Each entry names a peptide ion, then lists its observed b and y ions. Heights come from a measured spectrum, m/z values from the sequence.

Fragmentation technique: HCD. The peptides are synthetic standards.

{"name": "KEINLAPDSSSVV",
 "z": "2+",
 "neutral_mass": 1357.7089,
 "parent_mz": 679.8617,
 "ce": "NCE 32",
 "productMz": [669.3930,1142.5688,598.3559,217.1547,690.3304,881.4727,484.7560,968.5048,371.2289,485.2718,118.0863,761.3676,1055.5367,1241.6372,258.1448,335.2001,441.2400,766.4457],
 "intensity": [100,26,25,21,19,19,11,9,8,7,6,6,5,4,3,3,3,2],
 "label": ["b6","b11","b5","y2","y7","b8","b9++","b9","b3","b4","y1","y8","b10","b12","b2","b6++","b8++","b7"]}

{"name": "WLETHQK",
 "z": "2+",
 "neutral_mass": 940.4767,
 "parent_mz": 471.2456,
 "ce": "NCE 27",
 "productMz": [642.3206,755.4046,300.1707,513.2780,275.1714,147.1128,412.2303,378.2060],
 "intensity": [100,50,21,17,9,8,7,6],
 "label": ["y5","y6","b2","y4","y2","y1","y3","y6++"]}

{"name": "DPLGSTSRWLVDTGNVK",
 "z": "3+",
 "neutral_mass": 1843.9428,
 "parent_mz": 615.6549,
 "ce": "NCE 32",
 "productMz": [760.3968,816.9388,213.0870,518.2933,732.3887,731.8860,147.1128,633.3203,326.1711,246.1812,688.3701,383.1925,637.8462,417.2456,606.8222,360.2242],
 "intensity": [100,34,23,20,19,16,12,11,9,7,6,4,4,3,3,1],
 "label": ["y14++","y15++","b2","y5","y7","y13++","y1","y6","b3","y2","y12++","b4","y11++","y4","b11++","y3"]}

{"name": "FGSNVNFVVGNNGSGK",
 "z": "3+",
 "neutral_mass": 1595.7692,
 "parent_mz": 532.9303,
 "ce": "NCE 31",
 "productMz": [732.3635,633.2951,766.3519,505.2405,619.2834,147.1128,576.2736,462.2307,348.1878,406.1721,831.4319,865.4203,416.2196,205.0972,291.1663,204.1343,366.6854,978.5003],
 "intensity": [100,86,37,32,32,23,15,12,11,11,11,9,7,6,6,4,4,4],
 "label": ["y8","y7","b7","b5","b6","y1","y6","y5","y4","b4","y9","b8","y9++","b2","y3","y2","y8++","y10"]}

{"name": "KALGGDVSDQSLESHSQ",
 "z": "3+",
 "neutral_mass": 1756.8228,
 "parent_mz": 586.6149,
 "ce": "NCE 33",
 "productMz": [587.2420,542.2933,458.1994,641.3617,147.0764,371.1674,787.3581,700.3260,843.4207,728.3937,313.2234,234.1084,200.1394,350.6667,364.7005,422.2140,529.7593,321.1845,971.4792,1058.5112,427.2664,370.2449,915.4166,186.0873,394.1827,486.2433,1030.4436,271.6503,1117.4756],
 "intensity": [100,93,67,63,61,54,51,46,41,34,22,21,11,11,10,10,10,9,9,9,7,5,5,4,4,4,4,2,2],
 "label": ["y5","b6","y4","b7","y1","y3","y7","y6","b9","b8","b3","y2","b2","y6++","b8++","b9++","b11++","b7++","b10","b11","b5","b4","y8","y3++","y7++","b10++","y9","b6++","y10"]}

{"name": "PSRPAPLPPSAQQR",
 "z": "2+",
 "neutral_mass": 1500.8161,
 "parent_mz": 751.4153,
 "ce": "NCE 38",
 "productMz": [1161.6375,783.4108,341.1932,719.4199,993.5476,175.1190,392.2090,185.0921,408.7400,659.3729,1064.5847,1327.7117,509.2831,686.3580,1199.6531,816.4727,1071.5946,360.2136,502.2732,303.1775],
 "intensity": [100,62,61,49,44,40,16,10,10,10,10,9,8,8,8,4,4,3,3,2],
 "label": ["y11","y7","b3","b7","y9","y1","y7++","b2","b8++","y12++","y10","b13","b5","y6","b12","b8","b11","b7++","y4","y2"]}

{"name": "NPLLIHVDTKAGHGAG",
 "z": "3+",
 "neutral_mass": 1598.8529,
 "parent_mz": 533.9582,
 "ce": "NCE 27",
 "productMz": [638.3439,349.6826,525.2598,694.8859,581.8018,325.1870,743.4122,212.1030,469.2154,813.3849,456.7303,912.4534,438.2711,698.3580,902.5094,204.0979,344.7107,398.1783,407.1961,451.7584,698.8884,147.0764,299.1588,341.1568,1049.5123,551.3552,597.3104,630.3589,688.4141],
 "intensity": [100,78,73,64,58,27,24,18,18,18,13,13,11,11,7,5,5,5,5,5,5,4,4,4,4,2,2,2,2],
 "label": ["y13++","y8++","y11++","y14++","y12++","b3","y15++","b2","y6","y9","y10++","y10","b4","y8","b8","y3","b6++","y5","y9++","b8++","b13++","y2","y7++","y4","y11","b5","y7","b12++","b6"]}

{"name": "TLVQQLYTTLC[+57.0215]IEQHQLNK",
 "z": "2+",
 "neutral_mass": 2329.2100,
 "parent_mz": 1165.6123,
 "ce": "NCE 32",
 "productMz": [1647.8159,1484.7526,215.1390,1383.7050,1169.5731,683.4086,1009.5425,1760.9000,896.4584,639.3573,570.3246,442.2660,1282.6572,314.2074,767.4158,1009.0122,1058.5464,261.1557,374.2398,502.2984,846.4720,880.9536,147.1128],
 "intensity": [100,98,89,65,62,47,44,43,41,37,32,31,29,28,27,23,23,21,18,18,18,17,8],
 "label": ["y13","y12","b2","y11","y9","b6","y8","y14","y7","y5","b5","b4","y10","b3","y6","y16++","y17++","y2","y3","y4","b7","y14++","y1"]}

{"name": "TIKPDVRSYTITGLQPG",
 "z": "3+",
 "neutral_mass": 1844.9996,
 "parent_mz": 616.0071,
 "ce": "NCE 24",
 "productMz": [173.0921,837.4647,716.8934,773.4354,688.3826,637.8588,215.1390,581.3168,301.1506,555.3137,1545.8635,343.2340,1274.7103],
 "intensity": [100,77,28,24,5,4,3,3,2,2,2,1,1],
 "label": ["y2","b15++","b13++","b14++","b12++","b11++","b2","b10++","y3","b5","b14","b3","b11"]}

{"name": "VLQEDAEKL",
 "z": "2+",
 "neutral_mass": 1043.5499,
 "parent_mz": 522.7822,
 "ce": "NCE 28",
 "productMz": [832.4047,213.1598,704.3461,945.4888,416.7060,473.2480,575.3035,260.1969,341.2183,460.2766,389.2395,785.3676,132.1019,470.2609,585.2878,656.3250,913.4625],
 "intensity": [100,42,41,26,20,18,16,14,11,8,5,5,4,2,2,2,1],
 "label": ["y7","b2","y6","y8","y7++","y8++","y5","y2","b3","y4","y3","b7","y1","b4","b5","b6","b8"]}